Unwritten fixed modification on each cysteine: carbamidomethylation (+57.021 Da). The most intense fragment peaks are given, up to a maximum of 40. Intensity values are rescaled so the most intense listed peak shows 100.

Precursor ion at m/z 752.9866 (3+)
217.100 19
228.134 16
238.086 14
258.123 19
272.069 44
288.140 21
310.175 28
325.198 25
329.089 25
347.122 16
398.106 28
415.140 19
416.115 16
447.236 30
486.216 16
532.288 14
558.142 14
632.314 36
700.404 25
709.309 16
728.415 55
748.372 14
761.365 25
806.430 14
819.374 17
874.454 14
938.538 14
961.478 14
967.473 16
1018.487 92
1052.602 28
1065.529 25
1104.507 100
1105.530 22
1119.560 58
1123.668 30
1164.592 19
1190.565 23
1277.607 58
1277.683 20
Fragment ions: 310.18 [y2], 447.24 [y3], 632.31 [y5], 761.37 [y6], 874.45 [y7], 961.48 [y8], 1018.49 [y9], 1119.56 [y10], 1190.57 [y11], 1277.61 [y12], 748.37 [y14++], 272.07 [b2], 329.09 [b3], 398.11 [b4-H2O], 558.14 [b5-H2O], 258.12 [int WA]
Possible sequences:
  (pyro)-QCGSCWAFSATGSLEGQHYK (very strong)
PTMs: cyclisation to pyroglutamate on the N-terminus
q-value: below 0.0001

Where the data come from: Species: Oncorhynchus mykiss. Recorded for this sample: material: posterior intestinal mucosa; treatment: Yersinia ruckeri biotype 1 (CSF007-82) bath exposure; time: 3 days post exposure; extract: FASP tryptic digest. Digestion: trypsin. The instrument in this experiment was TripleTOF 5600.